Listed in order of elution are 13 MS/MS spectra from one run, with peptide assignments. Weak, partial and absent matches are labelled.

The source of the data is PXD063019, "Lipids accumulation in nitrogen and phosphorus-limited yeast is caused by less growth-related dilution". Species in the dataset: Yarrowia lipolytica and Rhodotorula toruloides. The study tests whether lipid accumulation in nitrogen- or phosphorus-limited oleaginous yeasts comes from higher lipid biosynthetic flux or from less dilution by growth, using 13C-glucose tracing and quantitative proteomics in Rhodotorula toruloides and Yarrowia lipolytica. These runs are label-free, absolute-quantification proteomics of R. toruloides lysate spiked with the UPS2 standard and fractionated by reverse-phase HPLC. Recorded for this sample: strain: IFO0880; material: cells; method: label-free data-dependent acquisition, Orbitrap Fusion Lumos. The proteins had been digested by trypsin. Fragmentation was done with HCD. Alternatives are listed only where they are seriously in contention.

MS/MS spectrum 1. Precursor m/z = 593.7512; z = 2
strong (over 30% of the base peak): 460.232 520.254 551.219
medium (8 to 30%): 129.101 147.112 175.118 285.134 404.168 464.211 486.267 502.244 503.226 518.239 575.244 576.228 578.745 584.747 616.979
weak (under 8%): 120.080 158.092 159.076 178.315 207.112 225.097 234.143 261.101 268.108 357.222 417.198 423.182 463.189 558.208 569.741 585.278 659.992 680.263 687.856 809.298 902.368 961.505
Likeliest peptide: FHIEEEGSSK + an aluminium ion in place of three protons (+23.958 Da) (site open)
Certainty: good, 90%
Assignments:
immonium F	120.080
y1-H2O	129.101
y1	147.112
y2	234.143
b2	285.134
b4	551.219
precursor-H2O(2+)	584.747
b5	680.263
b6	809.298
y8	902.368

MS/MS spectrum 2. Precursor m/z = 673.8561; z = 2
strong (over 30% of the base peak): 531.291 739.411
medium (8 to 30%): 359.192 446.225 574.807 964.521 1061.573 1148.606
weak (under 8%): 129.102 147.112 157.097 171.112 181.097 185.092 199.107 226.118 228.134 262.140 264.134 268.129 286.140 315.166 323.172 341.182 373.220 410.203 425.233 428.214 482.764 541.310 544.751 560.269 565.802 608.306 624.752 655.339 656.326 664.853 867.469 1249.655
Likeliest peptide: PTSPPQPTPAPTR
Certainty: firm, 99%
Mass error: -1.0 ppm
Assignments:
int. SP-CO	157.097
a2	171.112
b2-H2O	181.097
int. SP	185.092
b2	199.107
int. PQ	226.118
b3-H2O	268.129
b3	286.140
int. PPQ	323.172
y3	373.220
int. SPPQ	410.203
y8-H2O(2+)	425.233
y9(2+)	482.764
y10(2+)	531.291
y5	541.310
y11-H2O(2+)	565.802
y11(2+)	574.807
b6	608.306
precursor-H2O(2+)	664.853
y7	739.411
y8	867.469
y9	964.521
y10	1061.573
y11	1148.606
y12	1249.655

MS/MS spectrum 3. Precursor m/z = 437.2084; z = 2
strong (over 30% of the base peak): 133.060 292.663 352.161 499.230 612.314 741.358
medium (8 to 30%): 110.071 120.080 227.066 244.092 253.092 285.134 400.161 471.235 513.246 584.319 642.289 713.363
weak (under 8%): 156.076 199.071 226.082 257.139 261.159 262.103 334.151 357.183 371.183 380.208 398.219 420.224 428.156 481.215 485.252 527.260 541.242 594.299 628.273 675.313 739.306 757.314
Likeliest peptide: VDHFLEN
Certainty: good, 90%
Mass error: -0.7 ppm
Assignments:
immonium H	110.071
immonium F	120.080
y1	133.060
y2-H2O	244.092
int. DH	253.092
int. HF-CO	257.139
int. FL	261.159
y2	262.103
int. HF	285.134
b3-H2O	334.151
b3	352.161
b6(2+)	371.183
int. HFL	398.219
int. DHF	400.161
a4	471.235
b4-H2O	481.215
b4	499.230
int. DHFL	513.246
int. HFLE	527.260
a5	584.319
b5-H2O	594.299
b5	612.314
y5-NH3	642.289
a6	713.363
b6	741.358
y6-NH3	757.314

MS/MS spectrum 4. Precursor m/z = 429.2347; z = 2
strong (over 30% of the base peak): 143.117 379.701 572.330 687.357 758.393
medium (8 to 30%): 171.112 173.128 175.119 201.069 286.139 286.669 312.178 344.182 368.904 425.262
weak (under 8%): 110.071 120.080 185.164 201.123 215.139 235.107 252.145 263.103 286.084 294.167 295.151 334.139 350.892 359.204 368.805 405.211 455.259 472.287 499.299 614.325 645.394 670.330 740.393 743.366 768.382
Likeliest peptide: VADFLHR
Certainty: firm, 99%
Mass error: -0.8 ppm
Assignments:
immonium H	110.071
immonium F	120.080
a2	143.117
b2	171.112
y1	175.119
int. DF-CO	235.107
int. DF	263.103
b3	286.139
y4(2+)	286.669
y2-H2O	294.167
y2-NH3	295.151
y2	312.178
int. ADF	334.139
y5(2+)	344.182
y6(2+)	379.701
y3	425.262
y4	572.330
y5-NH3	670.330
y5	687.357
y6	758.393

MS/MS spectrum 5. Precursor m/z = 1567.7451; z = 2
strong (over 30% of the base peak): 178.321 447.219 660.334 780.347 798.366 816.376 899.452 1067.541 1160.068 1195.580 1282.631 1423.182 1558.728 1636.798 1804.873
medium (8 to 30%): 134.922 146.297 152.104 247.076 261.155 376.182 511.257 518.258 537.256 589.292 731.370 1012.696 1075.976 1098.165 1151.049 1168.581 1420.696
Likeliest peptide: STTPAASEAPATASSPAPAADNTPAPAAAAAADNK
Certainty: good, 90%
Mass error: -1.4 ppm
Assignments:
y2	261.155
y3	376.182
y4	447.219
b6-H2O	511.257
y5	518.258
y6	589.292
y7	660.334
y8	731.370
b9-H2O	798.366
b9	816.376
y10	899.452
y12	1067.541
y26-H2O(2+)	1151.049
y26(2+)	1160.068
y13	1168.581
y27(2+)	1195.580
y14	1282.631
y32(2+)	1423.182
precursor-H2O(2+)	1558.728
y18	1636.798
y20	1804.873

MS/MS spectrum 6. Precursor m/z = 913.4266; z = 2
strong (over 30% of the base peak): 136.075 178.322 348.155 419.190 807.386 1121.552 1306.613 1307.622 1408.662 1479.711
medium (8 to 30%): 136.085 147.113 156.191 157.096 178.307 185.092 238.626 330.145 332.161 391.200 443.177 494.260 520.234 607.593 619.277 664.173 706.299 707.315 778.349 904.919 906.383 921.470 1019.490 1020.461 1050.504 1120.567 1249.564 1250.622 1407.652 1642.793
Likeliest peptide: SPYATGEAEIPSEEFAK
Certainty: firm, 99%
Mass error: -1.7 ppm | Protein match: leucine--tRNA ligase (FGENESH: predicted gene_12.68, A0A0K3CMW6)
Assignments:
immonium Y	136.075
y1	147.113
a2	157.096
b2	185.092
b3-H2O	330.145
int. PYA	332.161
b3	348.155
a4	391.200
b4	419.190
int. PSEE	443.177
y4	494.260
b5	520.234
b7	706.299
y7	807.386
precursor-NH3(2+)	904.919
b9	906.383
y12	1306.613
y13	1407.652

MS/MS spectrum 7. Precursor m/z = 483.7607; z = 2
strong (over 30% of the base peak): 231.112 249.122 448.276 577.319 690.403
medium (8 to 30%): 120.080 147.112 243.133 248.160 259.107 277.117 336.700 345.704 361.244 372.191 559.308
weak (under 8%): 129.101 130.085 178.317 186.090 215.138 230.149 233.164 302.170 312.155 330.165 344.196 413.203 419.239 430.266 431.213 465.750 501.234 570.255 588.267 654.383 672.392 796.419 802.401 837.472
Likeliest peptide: EFLESLTK
Certainty: firm, 99%
Mass error: -0.1 ppm
Assignments:
immonium F	120.080
y1-H2O	129.101
y1-NH3	130.085
y1	147.112
int. LT	215.138
y2-H2O	230.149
int. LE	243.133
y2	248.160
a2	249.122
b2-H2O	259.107
b2	277.117
int. SLT	302.170
int. LES-H2O	312.155
int. LES	330.165
y6-H2O(2+)	336.700
y6(2+)	345.704
y3	361.244
b3-H2O	372.191
y7(2+)	419.239
y4-H2O	430.266
int. ESLT	431.213
y4	448.276
b4-H2O	501.234
y5-H2O	559.308
y5	577.319
b5-H2O	588.267
y6-H2O	672.392
y6	690.403
b7-H2O	802.401
y7	837.472

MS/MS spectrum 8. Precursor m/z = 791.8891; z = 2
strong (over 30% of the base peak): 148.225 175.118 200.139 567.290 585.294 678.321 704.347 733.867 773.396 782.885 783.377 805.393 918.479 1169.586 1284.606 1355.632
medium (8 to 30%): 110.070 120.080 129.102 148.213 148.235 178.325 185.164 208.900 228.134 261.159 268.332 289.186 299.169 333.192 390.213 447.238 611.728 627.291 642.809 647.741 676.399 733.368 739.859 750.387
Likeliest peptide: NLADGGHLTHGAYTR
Certainty: firm, 99%
Mass error: -0.7 ppm | Protein match: glycine hydroxymethyltransferase (FGENESH: predicted gene_10.321, A0A0K3CKY5)
Assignments:
immonium H	110.070
y1	175.118
a2	200.139
b2	228.134
b3	299.169
y5	567.290
y11(2+)	585.294
y12(2+)	642.809
y13(2+)	678.321
y6	704.347
precursor-H2O(2+)	782.885
precursor-NH3(2+)	783.377
y7	805.393
y8	918.479
y11	1169.586
y12	1284.606
y13	1355.632

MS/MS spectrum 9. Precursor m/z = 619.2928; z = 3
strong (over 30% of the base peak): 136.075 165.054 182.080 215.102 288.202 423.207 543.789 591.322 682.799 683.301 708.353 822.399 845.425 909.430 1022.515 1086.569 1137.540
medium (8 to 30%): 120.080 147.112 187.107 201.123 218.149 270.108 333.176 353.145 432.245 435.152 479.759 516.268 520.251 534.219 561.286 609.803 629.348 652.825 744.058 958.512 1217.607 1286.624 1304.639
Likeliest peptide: AHHGIITDLQMSPDGTY
Certainty: firm, 99%
Mass error: -0.3 ppm
Assignments:
immonium Y	136.075
y1	182.080
int. PDG	270.108
b9(2+)	479.759
b5	516.268
y5-H2O	534.219
b10(2+)	543.789
b6	629.348
b12(2+)	652.825
b8	845.425
b9	958.512
b10	1086.569
b11	1217.607
b12-H2O	1286.624
b12	1304.639

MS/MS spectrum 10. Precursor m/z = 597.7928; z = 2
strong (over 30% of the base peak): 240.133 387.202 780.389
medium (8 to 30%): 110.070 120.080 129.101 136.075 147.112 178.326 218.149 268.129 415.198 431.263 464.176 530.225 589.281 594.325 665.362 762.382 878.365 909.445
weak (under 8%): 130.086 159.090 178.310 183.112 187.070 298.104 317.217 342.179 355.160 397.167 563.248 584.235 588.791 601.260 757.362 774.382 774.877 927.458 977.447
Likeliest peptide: GD(-18.01)LFDAYNVAK
Certainty: good, 85%
Mass error: -0.5 ppm | Protein match: BY PROTMAP: gi|472586535|gb|EMS24054.1| PWWP domain contaning protein [Rhodosporidium toruloides NP11] gi|647397938|emb|CDR41385.1| RHTO0S06e01376g1_1 [Rhodosporidium toruloides] (FGENESH: predicted gene_2.57, A0A0K3C8S0)
Assignments:
immonium F	120.080
y1-H2O	129.101
y1-NH3	130.086
immonium Y	136.075
y1	147.112
int. DA	187.070
y2	218.149
a3	240.133
b3	268.129
y3	317.217
a4	387.202
b4	415.198
y4	431.263
int. DAYN	464.176
b5	530.225
precursor-H2O(2+)	588.791
precursor-NH3(2+)	589.281
y5	594.325
b6	601.260
y6	665.362
y7-H2O	762.382
y7	780.389
b8	878.365
y8-H2O	909.445
y8	927.458
b9	977.447

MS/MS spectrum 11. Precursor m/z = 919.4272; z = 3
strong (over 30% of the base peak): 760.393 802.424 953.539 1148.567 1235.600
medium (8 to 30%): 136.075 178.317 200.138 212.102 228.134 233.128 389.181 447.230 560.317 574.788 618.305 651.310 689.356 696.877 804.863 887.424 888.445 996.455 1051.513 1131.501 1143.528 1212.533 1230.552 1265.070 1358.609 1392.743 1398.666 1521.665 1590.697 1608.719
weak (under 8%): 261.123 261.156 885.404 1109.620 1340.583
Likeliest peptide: NILENHGW(+31.99)FSQYSPYQAEISQGR
Certainty: fair, 80%
Assignments:
immonium Y	136.075
a2	200.138
b2	228.134
int. PY-CO	233.128
int. PY	261.123
int. PYQ	389.181
y4	447.230
y5	560.317
y10(2+)	574.788
y11(2+)	618.305
y6	689.356
y7	760.393
b13(2+)	804.863
y8	888.445
b8	996.455
y9	1051.513
b9	1143.528
y10	1148.567
b10-H2O	1212.533
b10	1230.552
y11	1235.600
y21(2+)	1265.070
b11-H2O	1340.583
b11	1358.609
y12	1398.666
b12	1521.665
b13-H2O	1590.697
b13	1608.719

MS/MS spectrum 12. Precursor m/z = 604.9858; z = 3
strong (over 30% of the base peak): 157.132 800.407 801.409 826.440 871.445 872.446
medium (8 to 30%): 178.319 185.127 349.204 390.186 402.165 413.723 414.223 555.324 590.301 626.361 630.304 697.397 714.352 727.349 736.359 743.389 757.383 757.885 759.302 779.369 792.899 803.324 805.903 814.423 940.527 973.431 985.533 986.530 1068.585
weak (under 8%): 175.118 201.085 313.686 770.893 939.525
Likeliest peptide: ALISTGLAIAVPEGTYGR and an aluminium ion in place of three protons (+23.958 Da), position not fixed by the fragments
Certainty: speculative, 25%
Not ruled out: ALISTGIAIAVPEGTYGR and an aluminium ion in place of three protons (+23.958 Da), position not fixed by the fragments (speculative, 15%)
Assignments, taking the likeliest candidate:
a2	157.132
y1	175.118
b2	185.127
y7(2+)	402.165
y7	803.324
y16-H2O(2+)	805.903
y17(2+)	871.445
y9	973.431

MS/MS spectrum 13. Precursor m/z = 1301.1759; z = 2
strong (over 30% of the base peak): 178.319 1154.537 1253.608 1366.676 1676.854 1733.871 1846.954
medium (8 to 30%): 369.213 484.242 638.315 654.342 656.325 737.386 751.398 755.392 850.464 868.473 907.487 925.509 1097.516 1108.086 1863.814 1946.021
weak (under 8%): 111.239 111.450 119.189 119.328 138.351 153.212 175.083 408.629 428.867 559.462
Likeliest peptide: ATVDPTAVIGPNVIVGPNC(+125.05)QVGAGAR
Certainty: good, 90%
Mass error: -0.3 ppm | Protein match: mannose-1-phosphate guanylyltransferase (FGENESH: predicted gene_6.417, A0A061AYE4)
Assignments:
int. PTAV	369.213
b5	484.242
b7-H2O	638.315
b7	656.325
b8-H2O	737.386
b8	755.392
b9-H2O	850.464
b9	868.473
b10-H2O	907.487
b10	925.509
y10	1097.516
y22(2+)	1108.086
y11	1154.537
y12	1253.608
y13	1366.676
y16	1676.854
y17	1733.871
y18	1846.954
y19	1946.021